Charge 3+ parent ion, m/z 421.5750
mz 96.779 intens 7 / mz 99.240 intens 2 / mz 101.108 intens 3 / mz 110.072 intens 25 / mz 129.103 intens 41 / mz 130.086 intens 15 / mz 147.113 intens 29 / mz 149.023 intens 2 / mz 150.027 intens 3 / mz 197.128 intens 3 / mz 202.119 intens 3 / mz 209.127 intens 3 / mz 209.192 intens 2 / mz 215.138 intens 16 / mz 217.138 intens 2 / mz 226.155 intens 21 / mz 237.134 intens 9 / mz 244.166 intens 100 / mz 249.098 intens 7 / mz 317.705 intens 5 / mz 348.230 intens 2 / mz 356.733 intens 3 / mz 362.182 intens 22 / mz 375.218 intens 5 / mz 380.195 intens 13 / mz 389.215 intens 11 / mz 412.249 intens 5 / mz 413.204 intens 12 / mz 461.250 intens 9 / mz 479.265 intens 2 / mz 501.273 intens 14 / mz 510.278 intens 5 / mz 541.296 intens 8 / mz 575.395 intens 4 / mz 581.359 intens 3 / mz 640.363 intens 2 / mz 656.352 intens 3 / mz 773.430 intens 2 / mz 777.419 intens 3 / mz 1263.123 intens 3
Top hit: ELHVKPSIDPK
Assignment confidence: 0.99
Also possible: n/a
Modified residues: none
Elemental formula: C57H95N15O17
Error: +0.1 ppm
Bonds covered: 5 of 10
Protein match: NH(3)-dependent NAD(+) synthetase (nadE, P08164)
Protein's organism: Bacillus subtilis
Neutral mass: 1261.703 Da
Residues the ladder does not order: E1-H3, P6-D9
Peak labels: 101.108 [Imm-K], 110.072 [Imm-H], 129.103 [y1-H2O+], 130.086 [y1-NH3+], 147.113 [y1+], 215.138 [a2+], 226.155 [y2-H2O+], 237.134 [int(HV)], 244.166 [y2+], 362.182 [b3-H2O+], 380.195 [b3+], 413.204 [int(PSID)], 461.250 [b4-H2O+], 479.265 [b4+], 501.273 [b9-H2O++], 510.278 [b9++], 541.296 [y5-H2O+], 656.352 [y6+], 773.430 [b7-H2O+]

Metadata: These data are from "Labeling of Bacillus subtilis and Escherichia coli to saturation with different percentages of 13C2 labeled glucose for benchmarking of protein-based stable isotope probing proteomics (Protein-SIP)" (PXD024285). Species in the dataset: Escherichia coli and Bacillus subtilis subsp. subtilis 6051-HGW. Sample conditions: strain: ATCC 6051; material: cells; medium: Bacillus minimal medium with glucose; treatment: glucose-2-13C labeling; dose: 0% 13C2 glucose (natural abundance). Digestion enzyme: trypsin. Instrument: Q Exactive Plus; fragmentation: HCD.